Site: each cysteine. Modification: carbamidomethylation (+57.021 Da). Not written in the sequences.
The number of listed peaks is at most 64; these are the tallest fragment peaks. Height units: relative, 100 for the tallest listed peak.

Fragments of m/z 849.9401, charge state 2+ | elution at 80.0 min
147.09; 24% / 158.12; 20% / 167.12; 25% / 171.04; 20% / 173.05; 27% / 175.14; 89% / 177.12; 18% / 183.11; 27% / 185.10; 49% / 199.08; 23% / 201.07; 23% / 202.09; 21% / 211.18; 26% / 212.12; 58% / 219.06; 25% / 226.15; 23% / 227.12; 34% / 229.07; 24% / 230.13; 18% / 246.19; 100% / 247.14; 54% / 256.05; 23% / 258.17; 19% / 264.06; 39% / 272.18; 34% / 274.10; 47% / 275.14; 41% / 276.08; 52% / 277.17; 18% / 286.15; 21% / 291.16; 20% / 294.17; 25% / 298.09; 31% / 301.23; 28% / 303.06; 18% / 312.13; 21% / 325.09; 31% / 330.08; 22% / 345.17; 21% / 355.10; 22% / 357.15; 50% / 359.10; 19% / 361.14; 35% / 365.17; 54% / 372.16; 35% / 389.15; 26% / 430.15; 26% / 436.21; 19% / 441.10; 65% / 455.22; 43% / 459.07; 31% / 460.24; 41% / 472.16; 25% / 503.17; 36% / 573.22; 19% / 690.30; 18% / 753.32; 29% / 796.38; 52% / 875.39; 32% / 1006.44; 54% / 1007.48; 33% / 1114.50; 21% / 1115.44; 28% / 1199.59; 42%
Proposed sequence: FGCATRPIPNLPEAR [very high]
Mods: only the fixed ones | Elemental formula: C74H119N23O21S | Monoisotopic mass: 1697.8672 Da | Mass error: -0.9 ppm | Matched intensity: 26% | Cleavages seen: 8 of 14 | Protein match: Ribonuclease I (rna, P21338) | Protein positions: 101-115 | Protein's organism: Escherichia coli | Precursor neutral mass: 1697.866 Da | Stretches of unproven order: F1-C3, T5-R6, P7-I8, P9-N10, P12-E13
Fragment annotation:
* 175.14 = y(1) +R
* 246.19 = y(2) +A
* 472.16 = y(4) +PE
* 796.38 = y(7) +PNL
* 1006.44 = y(9) +PI
* 365.17 = b(3) +FGC
* 436.21 = b(4) +A
* 1114.50 = b(10)
* 158.12 = y(1)-NH3
* 229.07 = y(2)-NH3
* 177.12 = a(2)
* 455.22 = y(8)^2 or y(4)-NH3
* 1007.48 = y(9) 13C

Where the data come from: The sample derives from Escherichia coli. Sample details: material: cells. The protein sample was treated with trypsin for digestion. Instrument for these spectra: Orbitrap Fusion Lumos. Low-resolution MS/MS; allow 0.5 m/z on fragment masses.